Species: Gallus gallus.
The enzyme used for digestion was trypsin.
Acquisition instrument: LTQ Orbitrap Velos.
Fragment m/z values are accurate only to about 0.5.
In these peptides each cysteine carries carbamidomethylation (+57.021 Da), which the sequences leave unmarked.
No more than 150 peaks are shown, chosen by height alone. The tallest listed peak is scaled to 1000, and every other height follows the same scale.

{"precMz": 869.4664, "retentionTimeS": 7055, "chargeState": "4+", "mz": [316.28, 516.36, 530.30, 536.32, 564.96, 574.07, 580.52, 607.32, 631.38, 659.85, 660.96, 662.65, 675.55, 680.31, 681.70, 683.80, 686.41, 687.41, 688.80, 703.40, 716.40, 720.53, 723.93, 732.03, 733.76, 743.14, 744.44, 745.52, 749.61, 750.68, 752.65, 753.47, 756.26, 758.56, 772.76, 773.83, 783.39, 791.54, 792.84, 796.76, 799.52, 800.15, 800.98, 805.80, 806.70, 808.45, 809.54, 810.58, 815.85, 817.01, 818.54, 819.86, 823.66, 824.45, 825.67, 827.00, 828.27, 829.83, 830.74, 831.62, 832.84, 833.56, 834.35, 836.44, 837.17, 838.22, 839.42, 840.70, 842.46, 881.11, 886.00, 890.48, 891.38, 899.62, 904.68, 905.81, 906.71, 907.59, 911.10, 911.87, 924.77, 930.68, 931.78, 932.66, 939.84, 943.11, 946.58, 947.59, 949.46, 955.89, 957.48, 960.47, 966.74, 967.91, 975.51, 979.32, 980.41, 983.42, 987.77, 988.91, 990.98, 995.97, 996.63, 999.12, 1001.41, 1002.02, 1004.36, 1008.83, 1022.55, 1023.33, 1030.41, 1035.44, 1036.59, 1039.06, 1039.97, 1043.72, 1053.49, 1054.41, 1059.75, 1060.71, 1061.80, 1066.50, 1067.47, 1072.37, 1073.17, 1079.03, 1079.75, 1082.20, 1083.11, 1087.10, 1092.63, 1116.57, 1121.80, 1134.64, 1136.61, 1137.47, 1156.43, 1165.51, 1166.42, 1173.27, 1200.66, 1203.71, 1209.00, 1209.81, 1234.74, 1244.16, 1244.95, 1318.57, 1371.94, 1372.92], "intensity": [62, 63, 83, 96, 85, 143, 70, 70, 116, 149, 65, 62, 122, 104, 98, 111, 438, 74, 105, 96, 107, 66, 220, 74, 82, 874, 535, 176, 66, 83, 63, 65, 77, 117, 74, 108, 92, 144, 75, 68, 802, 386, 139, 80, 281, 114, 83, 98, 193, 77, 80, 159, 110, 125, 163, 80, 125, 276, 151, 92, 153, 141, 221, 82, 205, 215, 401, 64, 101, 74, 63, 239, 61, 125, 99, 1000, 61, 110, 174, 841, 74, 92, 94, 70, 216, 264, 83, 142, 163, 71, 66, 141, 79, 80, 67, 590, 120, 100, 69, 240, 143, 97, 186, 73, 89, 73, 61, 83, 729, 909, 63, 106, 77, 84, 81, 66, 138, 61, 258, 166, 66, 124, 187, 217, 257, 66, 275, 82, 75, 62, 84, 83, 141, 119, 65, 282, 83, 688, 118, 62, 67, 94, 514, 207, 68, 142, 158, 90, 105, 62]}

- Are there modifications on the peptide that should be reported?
  Yes. Modification list: oxidation on M15.

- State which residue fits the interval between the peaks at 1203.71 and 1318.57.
  The spacing comes out at 114.86. That corresponds to aspartate (D), residue mass 115.03.

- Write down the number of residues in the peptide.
  The peptide has 31 residues.

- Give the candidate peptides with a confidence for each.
  MKILELPYASGDLSM(ox)LVLLPDEVSGLERIEK
How sure: 0.99
Could also be: n/a

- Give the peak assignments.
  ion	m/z
y16++	905.81
y13++	743.14
y14++	799.52
y18++	1022.55
y21++	1165.51
y17++	979.32
y22++	1209.00
y12++	686.41
b17++	939.84
b12++	659.85
y23++	1244.16
b15++	833.56
b7-NH3	808.45
b13++	716.40
b18++	995.97
b11	1203.71
b12	1318.57
b9++	530.30
y19++	1079.03
y20++	1136.61